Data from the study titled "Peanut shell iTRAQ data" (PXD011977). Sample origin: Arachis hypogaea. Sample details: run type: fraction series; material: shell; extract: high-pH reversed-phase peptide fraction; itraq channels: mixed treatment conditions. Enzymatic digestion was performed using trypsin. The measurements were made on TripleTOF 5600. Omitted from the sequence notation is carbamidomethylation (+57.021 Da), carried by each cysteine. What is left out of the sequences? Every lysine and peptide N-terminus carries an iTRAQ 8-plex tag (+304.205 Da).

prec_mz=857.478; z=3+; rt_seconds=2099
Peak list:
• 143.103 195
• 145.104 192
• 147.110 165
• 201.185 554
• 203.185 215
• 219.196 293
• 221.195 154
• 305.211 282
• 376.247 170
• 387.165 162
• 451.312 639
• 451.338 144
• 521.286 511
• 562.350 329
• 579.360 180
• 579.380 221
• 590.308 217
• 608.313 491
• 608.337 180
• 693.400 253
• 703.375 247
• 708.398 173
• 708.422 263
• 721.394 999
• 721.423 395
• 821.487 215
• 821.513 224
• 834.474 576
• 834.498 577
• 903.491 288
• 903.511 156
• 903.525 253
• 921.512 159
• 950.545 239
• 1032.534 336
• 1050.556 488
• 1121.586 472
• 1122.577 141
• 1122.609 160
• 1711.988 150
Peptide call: TDSLLSEALSNNAELEQK, 0.99
Modifications: only the fixed ones | Theoretical neutral mass: 2569.3696 Da | Matched intensity: 55% | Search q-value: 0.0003 | Precursor neutral mass: 2569.412 Da
Fragment annotation:
305.211  whole tag
451.312  y1
521.286  b2
562.350  y2-NH3
579.380  y2
590.308  b3-H2O
608.313  b3
708.422  y3
721.394  b4
821.513  y4
834.498  b5
903.511  b6-H2O
921.512  b6
950.545  y5
1032.534  b7-H2O
1050.556  b7
1121.586  b8